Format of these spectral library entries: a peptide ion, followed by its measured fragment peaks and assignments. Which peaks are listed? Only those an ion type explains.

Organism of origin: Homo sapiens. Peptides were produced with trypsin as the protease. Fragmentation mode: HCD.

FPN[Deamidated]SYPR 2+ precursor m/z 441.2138
120.08	36	imm F
136.08	4	imm Y
175.12	6	y1
213.09	7	int(PN[Deamidated])
217.13	11	a2
245.13	5	b2
255.15	8	y2-NH3
272.17	7	y2
358.67	11	y6-H2O(2+)
360.16	3	b3
367.68	100	y6(2+)
435.24	6	y3
522.27	47	y4
619.28	5	y5-H2O
620.27	6	y5-NH3
637.30	79	y5
716.34	3	y6-H2O
717.33	1	y6-NH3
734.35	19	y6
Reliability: firm

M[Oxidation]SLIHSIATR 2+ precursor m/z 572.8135
110.07	10	imm H
158.09	3	y1-NH3
175.12	19	y1
183.11	4	int(SL-H2O)
201.12	20	int(SL)
207.08	5	a2
225.10	3	int(HS)
235.08	37	b2
276.17	4	y2
284.16	8	b3-CH4SO
320.16	8	a3
330.15	5	b3-H2O
333.69	7	y6-H2O(2+)
342.69	23	y6(2+)
347.20	8	y3
348.16	38	b3
390.23	3	y7-H2O(2+)
399.24	6	y7(2+)
455.78	8	y8(2+)
460.29	12	y4
490.29	6	y9-H2O(2+)
499.29	5	y9(2+)
534.31	4	b5-CH4SO
540.81	45	parent-CH4SO(2+)
547.32	52	y5
563.81	19	parent-H2O(2+)
598.30	6	b5
666.37	4	y6-H2O
667.36	4	y6-NH3
684.38	100	y6
797.46	42	y7
910.55	14	y8
997.58	8	y9
Reliability: firm

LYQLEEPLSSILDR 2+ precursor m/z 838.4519
136.08	17	imm Y
175.12	15	y1
211.14	2	int(PL)
214.16	6	int(QL-CO)
215.14	2	int(LE-CO)
241.08	3	int(EE-H2O)
242.15	7	int(QL)
243.13	5	int(LE)
249.16	24	a2
259.09	4	int(EE)
277.16	17	b2
290.15	4	y2
292.13	15	int(YQ)
298.18	2	int(PLS)
353.18	3	int(QLE-H2O)
354.17	5	int(LEE-H2O)
371.19	5	int(QLE)
372.18	4	int(LEE)
388.19	2	b3-NH3
403.23	5	y3
405.21	37	b3
450.76	5	y8(2+)
516.32	2	y4
518.30	5	b4
534.26	4	int(YQLE)
603.35	6	y5
619.35	2	a5
647.34	5	b5
690.38	12	y6
691.37	17	y12-H2O(2+)
758.38	2	b6-H2O
776.38	3	b6
900.52	100	y8
1011.55	5	y9-H2O
1029.56	40	y9
1140.59	5	y10-H2O
1158.60	44	y10
1271.69	35	y11
1381.74	2	y12-H2O
1382.72	6	y12-NH3
1399.75	7	y12
Reliability: firm